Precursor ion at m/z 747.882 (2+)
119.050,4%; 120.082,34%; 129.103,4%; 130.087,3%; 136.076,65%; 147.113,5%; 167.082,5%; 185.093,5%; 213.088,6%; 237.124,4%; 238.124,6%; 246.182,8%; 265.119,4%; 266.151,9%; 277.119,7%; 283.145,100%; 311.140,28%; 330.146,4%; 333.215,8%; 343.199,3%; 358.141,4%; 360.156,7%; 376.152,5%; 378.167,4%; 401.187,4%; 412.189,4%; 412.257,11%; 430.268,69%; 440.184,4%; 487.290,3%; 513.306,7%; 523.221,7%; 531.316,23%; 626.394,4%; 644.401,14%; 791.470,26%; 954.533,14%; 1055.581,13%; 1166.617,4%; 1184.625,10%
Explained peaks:
y1 147.113
y2 246.182
y3 333.215
y4 430.268
y5 531.316
y6 644.401
y7 791.470
y8 954.533
y9 1055.581
y10 1184.625
b2 311.140
b3 440.184
y1-H2O 129.103
y1-NH3 130.087
y4-H2O 412.257
y5-H2O 513.306
y6-H2O 626.394
y10-H2O 1166.617
b4-H2O 523.221
a2 283.145
a3 412.189
PS-H2O internal 167.082
PS internal 185.093
TY-CO internal 237.124
TY internal 265.119
FQ(+0.98) internal 277.119
FQ(+0.98)T-H2O internal 360.156
FQ(+0.98)T internal 378.167
immonium F 120.082
immonium Y 136.076
Best hit: YFQ(+0.98)TYFLTPSVK
Assignment confidence: near certain, 99%
Formula: C74H103N13O20
Calculated monoisotopic mass: 1493.7442 Da
Share of listed intensity explained: 91%
Protein match: Guanine nucleotide-binding protein-like 1 (GNL1, P36915)
Residues: 397-408
Organism: Homo sapiens

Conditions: Biological source: Homo sapiens. Proteins were subjected to digestion with trypsin. Frag. method: HCD.